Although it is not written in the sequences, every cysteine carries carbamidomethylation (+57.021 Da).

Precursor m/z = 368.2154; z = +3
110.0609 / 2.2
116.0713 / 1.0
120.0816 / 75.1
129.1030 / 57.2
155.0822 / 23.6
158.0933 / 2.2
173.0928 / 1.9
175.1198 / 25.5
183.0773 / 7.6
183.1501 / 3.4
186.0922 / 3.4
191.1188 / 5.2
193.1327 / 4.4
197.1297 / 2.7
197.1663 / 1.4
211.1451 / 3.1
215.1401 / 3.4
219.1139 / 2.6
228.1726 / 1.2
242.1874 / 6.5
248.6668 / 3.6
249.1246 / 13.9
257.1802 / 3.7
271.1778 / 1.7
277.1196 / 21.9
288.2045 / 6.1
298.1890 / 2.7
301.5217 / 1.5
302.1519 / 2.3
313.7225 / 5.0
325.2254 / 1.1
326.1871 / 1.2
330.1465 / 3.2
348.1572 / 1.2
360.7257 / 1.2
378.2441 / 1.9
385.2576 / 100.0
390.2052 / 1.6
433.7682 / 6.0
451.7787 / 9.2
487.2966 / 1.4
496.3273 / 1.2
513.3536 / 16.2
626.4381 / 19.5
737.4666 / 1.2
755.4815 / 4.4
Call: Q[Deamidated]AFELKPLR
ID confidence: very strong
PTMs: deamidation on Q1
Molecular formula: C51H83N13O14
Mass error: +5.5 ppm
Protein: Zinc finger C3H1 domain-containing protein (ZFC3H1, O60293)
Organism: Homo sapiens
Measured neutral mass: 1101.624 Da
Order not shown by the fragments: none
Annotated peaks: y3+ at 385.2576, imm. F at 120.0816, y1+ at 175.1198, internal FE at 277.1196, y5+ at 626.4381, y4+ at 513.3536, internal FE-CO at 249.1246, y7++ at 451.7787, b2-H2O+ at 183.0773, internal LK at 242.1874, y2+ at 288.2045, internal AF-CO at 191.1188, y5++ at 313.7225, y3++ at 193.1327, y6+ at 755.4815, y4++ at 257.1802, y4-NH3++ at 248.6668, internal PL-CO at 183.1501, b3-H2O+ at 330.1465, internal PL at 211.1451, internal AF at 219.1139, y1-NH3+ at 158.0933, y6++ at 378.2441, a2+ at 173.0928, y2-NH3+ at 271.1778, internal FEL at 390.2052, y7+++ at 301.5217, y8++ at 487.2966, y4-NH3+ at 496.3273, y6-H2O+ at 737.4666, b3+ at 348.1572

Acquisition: In terms of species, the sample is from Homo sapiens. The fragments were produced by HCD.